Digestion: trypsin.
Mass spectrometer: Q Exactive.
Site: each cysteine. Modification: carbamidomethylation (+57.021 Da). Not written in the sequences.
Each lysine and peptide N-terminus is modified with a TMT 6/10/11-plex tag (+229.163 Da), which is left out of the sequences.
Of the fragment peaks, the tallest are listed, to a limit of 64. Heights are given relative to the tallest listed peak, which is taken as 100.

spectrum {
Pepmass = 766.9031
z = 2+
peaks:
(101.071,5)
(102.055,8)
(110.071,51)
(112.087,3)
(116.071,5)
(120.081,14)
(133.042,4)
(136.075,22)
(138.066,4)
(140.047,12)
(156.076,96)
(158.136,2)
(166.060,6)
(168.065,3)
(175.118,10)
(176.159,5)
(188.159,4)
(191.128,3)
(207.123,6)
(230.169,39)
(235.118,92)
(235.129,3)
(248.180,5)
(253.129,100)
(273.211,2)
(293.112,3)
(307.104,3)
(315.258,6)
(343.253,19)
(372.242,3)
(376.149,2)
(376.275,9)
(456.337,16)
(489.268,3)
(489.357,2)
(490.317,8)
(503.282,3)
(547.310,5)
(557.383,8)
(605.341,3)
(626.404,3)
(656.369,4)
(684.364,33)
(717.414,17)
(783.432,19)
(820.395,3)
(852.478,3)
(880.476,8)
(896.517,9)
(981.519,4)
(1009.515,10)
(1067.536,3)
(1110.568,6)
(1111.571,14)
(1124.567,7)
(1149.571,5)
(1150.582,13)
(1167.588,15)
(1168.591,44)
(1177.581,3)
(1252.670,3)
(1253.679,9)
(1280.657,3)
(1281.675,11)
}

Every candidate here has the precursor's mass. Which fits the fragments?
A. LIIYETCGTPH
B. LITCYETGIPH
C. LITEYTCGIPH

Result: B, LITCYETGIPH. Totals of matched b and y ions: 5 for A, 10 for B and 8 for C.

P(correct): 0.99
Fragment annotation: {"immonium E": 102.055, "immonium H": 110.071, "immonium C(cam)": 133.042, "immonium Y": 136.075, "y1-H2O+": 138.066, "y1+": 156.076, "intact tag": 230.169, "y2-H2O+": 235.118, "y2+": 253.129, "int(YE)": 293.112, "a1+": 315.258, "b1+": 343.253, "b2+": 456.337, "b3+": 557.383, "b4+": 717.414, "a5+": 852.478, "b5+": 880.476, "a6+": 981.519, "b6+": 1009.515, "b7+": 1110.568, "b8-H2O+": 1149.571, "b8+": 1167.588}